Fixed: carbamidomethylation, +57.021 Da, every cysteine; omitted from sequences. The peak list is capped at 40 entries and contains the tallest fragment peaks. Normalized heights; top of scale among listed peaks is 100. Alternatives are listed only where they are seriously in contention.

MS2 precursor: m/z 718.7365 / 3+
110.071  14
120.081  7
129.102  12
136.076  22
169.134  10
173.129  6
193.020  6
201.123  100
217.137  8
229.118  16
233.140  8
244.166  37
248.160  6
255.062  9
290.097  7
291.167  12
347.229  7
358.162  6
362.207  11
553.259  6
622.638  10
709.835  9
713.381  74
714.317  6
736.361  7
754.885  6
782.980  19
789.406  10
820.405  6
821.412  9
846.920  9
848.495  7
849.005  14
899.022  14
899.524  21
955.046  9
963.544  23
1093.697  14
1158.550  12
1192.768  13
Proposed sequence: DIETMMQLVYLKLTKVTK, 90%
Mods: none
Intensity explained: 46%
Cleavages seen: 8 of 17
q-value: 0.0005
Precursor neutral mass: 2153.188 Da
Order taken from the database: D1-I2, M6-L8, Y10-K15, T17-K18
Marked peaks: y1-18 (129.102), immonium Y (136.076), a2 (201.123), b2 (229.118), y2 (248.160), y3 (347.229), b3 (358.162), y13(2+) (782.980), y14(2+) (848.495), y15(2+) (899.022), y15(2+) M+1 (899.524), y16(2+) (963.544), y9 (1093.697), y10 (1192.768)

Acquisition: The sample analysed here came from Prevotella intermedia ATCC 25611 = DSM 20706. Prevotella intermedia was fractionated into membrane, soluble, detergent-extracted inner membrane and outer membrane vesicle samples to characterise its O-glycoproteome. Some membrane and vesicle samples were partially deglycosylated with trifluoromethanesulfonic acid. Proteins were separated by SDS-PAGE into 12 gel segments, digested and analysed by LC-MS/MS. Sample conditions: strain: ATCC 25611. Enzyme: trypsin. The experiment used Orbitrap Fusion Lumos as its mass spectrometer.